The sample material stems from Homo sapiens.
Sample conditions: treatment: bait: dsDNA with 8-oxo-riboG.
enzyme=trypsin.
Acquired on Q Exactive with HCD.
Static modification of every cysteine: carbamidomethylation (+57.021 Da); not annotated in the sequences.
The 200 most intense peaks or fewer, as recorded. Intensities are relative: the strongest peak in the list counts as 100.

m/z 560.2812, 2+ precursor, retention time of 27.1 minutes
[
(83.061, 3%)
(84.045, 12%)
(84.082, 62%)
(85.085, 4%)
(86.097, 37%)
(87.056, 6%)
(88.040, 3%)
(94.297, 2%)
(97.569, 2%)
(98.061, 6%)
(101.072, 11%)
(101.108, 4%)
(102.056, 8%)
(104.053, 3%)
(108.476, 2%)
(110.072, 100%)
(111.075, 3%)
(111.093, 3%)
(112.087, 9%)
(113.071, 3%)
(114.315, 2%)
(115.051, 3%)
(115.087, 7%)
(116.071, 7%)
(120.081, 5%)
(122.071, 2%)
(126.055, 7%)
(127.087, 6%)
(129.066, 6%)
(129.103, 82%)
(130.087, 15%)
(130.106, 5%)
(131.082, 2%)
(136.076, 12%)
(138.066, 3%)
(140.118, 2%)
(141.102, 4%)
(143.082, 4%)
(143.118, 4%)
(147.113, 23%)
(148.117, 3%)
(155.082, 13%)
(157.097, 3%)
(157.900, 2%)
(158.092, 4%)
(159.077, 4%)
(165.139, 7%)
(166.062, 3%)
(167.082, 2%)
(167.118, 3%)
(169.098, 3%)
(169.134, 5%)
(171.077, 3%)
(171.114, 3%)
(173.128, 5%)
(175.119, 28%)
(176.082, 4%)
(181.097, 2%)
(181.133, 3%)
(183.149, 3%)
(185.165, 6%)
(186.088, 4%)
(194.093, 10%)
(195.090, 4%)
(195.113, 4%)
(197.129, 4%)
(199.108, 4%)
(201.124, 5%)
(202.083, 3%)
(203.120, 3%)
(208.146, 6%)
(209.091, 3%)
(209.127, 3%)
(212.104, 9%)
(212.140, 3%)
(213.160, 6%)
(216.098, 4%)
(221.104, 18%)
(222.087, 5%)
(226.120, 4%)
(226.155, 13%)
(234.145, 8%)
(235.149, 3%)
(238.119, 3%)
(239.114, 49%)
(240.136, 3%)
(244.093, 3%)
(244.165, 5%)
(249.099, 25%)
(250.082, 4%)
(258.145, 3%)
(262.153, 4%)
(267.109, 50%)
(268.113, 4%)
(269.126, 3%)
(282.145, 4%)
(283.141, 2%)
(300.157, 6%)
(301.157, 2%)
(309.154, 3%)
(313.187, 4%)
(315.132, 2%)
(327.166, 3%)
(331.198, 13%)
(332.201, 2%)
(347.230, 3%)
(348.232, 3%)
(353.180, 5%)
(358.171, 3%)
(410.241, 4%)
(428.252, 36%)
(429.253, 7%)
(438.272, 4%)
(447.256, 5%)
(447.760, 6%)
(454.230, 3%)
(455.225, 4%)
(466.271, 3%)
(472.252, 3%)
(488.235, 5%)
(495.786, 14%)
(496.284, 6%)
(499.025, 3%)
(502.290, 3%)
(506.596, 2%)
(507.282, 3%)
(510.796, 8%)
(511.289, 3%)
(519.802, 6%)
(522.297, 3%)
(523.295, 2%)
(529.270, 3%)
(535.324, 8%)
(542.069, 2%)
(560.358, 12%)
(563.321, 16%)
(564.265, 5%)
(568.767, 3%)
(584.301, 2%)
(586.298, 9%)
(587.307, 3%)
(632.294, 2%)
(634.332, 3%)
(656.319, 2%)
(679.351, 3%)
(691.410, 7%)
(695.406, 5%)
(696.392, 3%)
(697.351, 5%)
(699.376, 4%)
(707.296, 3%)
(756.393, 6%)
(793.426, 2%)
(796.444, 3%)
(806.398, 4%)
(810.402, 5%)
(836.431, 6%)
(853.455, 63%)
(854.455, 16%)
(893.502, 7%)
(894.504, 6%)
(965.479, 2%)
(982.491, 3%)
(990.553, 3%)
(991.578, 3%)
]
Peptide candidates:
#1 HEPGLGGPAER: near certain, 99%
Formula: C47H74N16O16 | Theoretical neutral mass: 1118.5469 Da | Error: +0.9 ppm | Matched intensity: 36% | Bonds covered: 8 of 10 | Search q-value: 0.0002 | Protein: Telomeric repeat-binding factor 2 (TERF2, Q15554) | Protein positions: 73-83 | Protein's organism: Homo sapiens | Precursor neutral mass: 1118.548 Da
Fragment assignments:
84.045: imm E-H2O
86.097: imm L/I
102.056: imm E
110.072: imm H
111.075: imm H iso1
112.087: imm R-NH3
158.092: y1-NH3
175.119: y1
212.104: internal-GGP
226.120: internal-GPA
239.114: a2
249.099: b2-H2O
267.109: b2
268.113: b2 iso1
283.141: internal-GGPA
358.171: y3-NH3
455.225: y4-NH3
472.252: y4
529.270: y5
586.298: y6
587.307: y6 iso1
699.376: y7
756.393: y8
836.431: y9-NH3
853.455: y9
854.455: y9 iso1
965.479: y10-NH3
982.491: y10